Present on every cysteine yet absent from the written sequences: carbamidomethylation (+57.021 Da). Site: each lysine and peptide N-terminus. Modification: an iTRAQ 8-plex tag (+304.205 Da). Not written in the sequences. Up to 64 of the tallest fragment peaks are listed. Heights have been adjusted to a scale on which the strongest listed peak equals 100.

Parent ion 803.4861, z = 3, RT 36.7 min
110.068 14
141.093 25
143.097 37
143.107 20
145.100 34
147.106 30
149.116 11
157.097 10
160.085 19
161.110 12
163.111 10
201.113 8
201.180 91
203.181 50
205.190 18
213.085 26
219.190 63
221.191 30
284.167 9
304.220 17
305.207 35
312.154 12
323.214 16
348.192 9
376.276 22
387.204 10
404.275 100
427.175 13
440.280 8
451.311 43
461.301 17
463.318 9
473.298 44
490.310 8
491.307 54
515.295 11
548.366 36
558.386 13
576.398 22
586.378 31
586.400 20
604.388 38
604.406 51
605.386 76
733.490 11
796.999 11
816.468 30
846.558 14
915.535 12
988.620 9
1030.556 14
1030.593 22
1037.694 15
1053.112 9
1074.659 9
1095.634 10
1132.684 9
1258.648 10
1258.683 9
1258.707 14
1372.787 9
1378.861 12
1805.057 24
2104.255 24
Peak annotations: 305.207 [cleaved tag] | 312.154 [int(PDV)] | 376.276 [a1] | 404.275 [b1] | 427.175 [int(PDVD)] | 451.311 [y1] | 463.318 [a2] | 473.298 [b2-H2O] | 491.307 [b2] | 548.366 [y2] | 576.398 [a3] | 586.378 [b3-H2O] | 604.406 [b3] | 605.386 [y3] | 796.999 [y9(2+)] | 816.468 [b5] | 915.535 [b6] | 1030.556 [b7] | 1037.694 [y4] | 1258.683 [b9] | 1378.861 [y7] | 1805.057 [y11]
Interpretation: VSLPDVDLDLKGPK - 99%
Modifications: only the fixed ones | Calculated mass: 2407.4454 Da | Precursor error: -3.7 ppm | Explained intensity: 45% | Backbone bonds with an ion: 11 of 13 | Measured neutral mass: 2407.436 Da | Residues whose order the peaks leave open: P4-D5, L8-D9

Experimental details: The sample is from Mus musculus. Conditions of this sample: material: cultured fibroblast cells; time: 24 h treatment; medium: DMEM with 10% fetal bovine serum; mixed in run: normal NIH-3T3 and Ras-transformed NIH-3T3 cells treated with vehicle (DMSO), geldanamycin, PU-H71 or pochoxime A. Protein cleavage by trypsin. The instrument was TripleTOF 5600.